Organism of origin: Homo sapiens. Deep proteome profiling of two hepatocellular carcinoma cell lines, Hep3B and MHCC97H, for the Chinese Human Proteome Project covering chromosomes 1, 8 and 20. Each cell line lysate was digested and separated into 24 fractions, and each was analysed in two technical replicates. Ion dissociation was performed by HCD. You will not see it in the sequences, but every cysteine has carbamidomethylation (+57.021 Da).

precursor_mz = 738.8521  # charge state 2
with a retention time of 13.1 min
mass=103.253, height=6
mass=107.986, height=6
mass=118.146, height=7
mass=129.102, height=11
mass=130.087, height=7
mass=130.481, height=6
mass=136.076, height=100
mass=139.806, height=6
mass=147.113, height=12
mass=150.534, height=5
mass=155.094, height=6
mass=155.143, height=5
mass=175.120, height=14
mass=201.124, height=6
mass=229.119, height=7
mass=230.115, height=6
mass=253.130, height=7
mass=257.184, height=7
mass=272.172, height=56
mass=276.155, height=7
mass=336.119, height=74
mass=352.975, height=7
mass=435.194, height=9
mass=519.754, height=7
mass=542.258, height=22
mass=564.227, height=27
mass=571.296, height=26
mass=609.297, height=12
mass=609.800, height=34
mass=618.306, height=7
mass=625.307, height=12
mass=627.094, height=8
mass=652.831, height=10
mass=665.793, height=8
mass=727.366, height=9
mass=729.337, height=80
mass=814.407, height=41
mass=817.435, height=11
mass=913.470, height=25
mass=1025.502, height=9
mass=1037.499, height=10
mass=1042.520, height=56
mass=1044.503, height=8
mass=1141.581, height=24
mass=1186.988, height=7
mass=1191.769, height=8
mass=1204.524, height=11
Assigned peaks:
mz,ion
147.113,y1+
276.155,y2+
542.258,y4+
727.366,y6+
814.407,y7+
913.470,y8+
1042.520,y9+
1141.581,y10+
571.296,y10++
652.831,y11++
336.119,b3+
435.194,b4+
564.227,b5+
665.793,b12++
129.102,y1-H2O+
130.087,y1-NH3+
1025.502,y9-NH3+
201.124,int(VE-CO)
229.119,int(VE)
136.076,imm. Y
Best candidate: DGYVEVSGKHEEK - confident
PTMs: none
Elemental formula: C63H97N17O24
Error: +0.3 ppm
Share of listed intensity explained: 58%
Bond coverage: 9 of 12
Source protein: Heat shock protein beta-8 (HSPB8, Q9UJY1)
Measured neutral mass: 1475.690 Da
Order taken from the database: D1-G2, G8-K9, H10-E11